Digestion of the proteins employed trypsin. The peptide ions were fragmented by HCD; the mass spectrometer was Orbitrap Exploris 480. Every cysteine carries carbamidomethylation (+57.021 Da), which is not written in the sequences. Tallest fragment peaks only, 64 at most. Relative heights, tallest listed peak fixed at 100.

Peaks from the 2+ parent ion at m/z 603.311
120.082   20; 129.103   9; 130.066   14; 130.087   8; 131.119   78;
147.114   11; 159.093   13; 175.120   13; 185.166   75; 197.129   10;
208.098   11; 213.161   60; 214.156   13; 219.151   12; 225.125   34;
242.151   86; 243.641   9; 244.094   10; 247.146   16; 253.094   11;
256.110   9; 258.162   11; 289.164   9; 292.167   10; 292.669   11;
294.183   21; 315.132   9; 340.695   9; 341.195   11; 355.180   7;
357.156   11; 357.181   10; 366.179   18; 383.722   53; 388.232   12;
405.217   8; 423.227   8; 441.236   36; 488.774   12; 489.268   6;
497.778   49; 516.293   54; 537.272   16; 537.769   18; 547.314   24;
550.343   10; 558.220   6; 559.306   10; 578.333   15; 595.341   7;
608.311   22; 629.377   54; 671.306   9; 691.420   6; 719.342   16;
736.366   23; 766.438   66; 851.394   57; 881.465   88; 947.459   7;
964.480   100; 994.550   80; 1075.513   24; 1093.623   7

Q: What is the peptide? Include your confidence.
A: LQLDQANEFK (0.99)

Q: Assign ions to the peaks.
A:
- immonium F, 120.08
- y_1-H2O, 129.10
- y_1-NH3, 130.09
- y_1, 147.11
- a_2, 214.16
- b_2-NH3, 225.13
- b_2, 242.15
- y_2, 294.18
- internal-DQA, 315.13
- internal-QLD, 357.18
- y_3-H2O, 405.22
- y_3, 423.23
- y_4, 537.27
- y_9-H2O^2, 537.77
- y_5, 608.31
- y_6-NH3, 719.34
- y_6, 736.37
- y_7, 851.39
- y_8-NH3, 947.46
- y_8, 964.48
- y_9-NH3, 1075.51

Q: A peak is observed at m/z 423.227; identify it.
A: m/z 423.227 corresponds to y_3, i.e. the last 3 residues (EFK), charge 1+.

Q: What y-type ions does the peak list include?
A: y1, y2, y3, y4, y5, y6, y7 and y8.

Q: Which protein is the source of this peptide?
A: Dynactin subunit 1 (LOC113492373, A0A7E5VBP3), residues 248 to 257.

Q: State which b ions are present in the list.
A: b2.